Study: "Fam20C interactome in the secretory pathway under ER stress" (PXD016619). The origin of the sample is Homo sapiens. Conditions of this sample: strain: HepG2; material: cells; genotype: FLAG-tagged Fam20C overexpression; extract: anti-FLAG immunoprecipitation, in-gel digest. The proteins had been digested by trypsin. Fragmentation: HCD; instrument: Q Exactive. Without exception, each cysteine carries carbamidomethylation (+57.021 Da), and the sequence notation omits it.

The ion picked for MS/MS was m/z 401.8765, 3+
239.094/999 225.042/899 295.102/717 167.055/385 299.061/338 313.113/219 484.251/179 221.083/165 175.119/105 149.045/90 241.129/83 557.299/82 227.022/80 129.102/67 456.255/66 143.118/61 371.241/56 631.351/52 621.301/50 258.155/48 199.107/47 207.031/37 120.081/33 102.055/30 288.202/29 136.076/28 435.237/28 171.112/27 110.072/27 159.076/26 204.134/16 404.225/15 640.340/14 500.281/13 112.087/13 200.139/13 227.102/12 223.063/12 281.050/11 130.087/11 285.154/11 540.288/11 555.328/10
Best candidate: TRPEVGEM(ox)LR (highly likely, 90%)
Modified residues: oxidation on M8
Molecular formula: C49H86N16O17S
Intensity explained: 14%
Protein: Chaperone Ric-8A (RIC8A, Q9NPQ8)
Position in protein: 365-374
Organism: Homo sapiens
Measured neutral mass: 1202.608 Da
Order not fixed by the main ion series: T1-R2, P3-E4
Matched peaks: 102.06 = E immonium, 112.09 = R-NH3 immonium, 175.12 = y1, 241.13 = b2-NH3, 258.16 = b2, 288.20 = y2, 371.24 = y3-CH4SO, 435.24 = y3, 456.26 = a4, 484.25 = b4, 500.28 = y4-CH4SO, 621.30 = y5, 640.34 = b6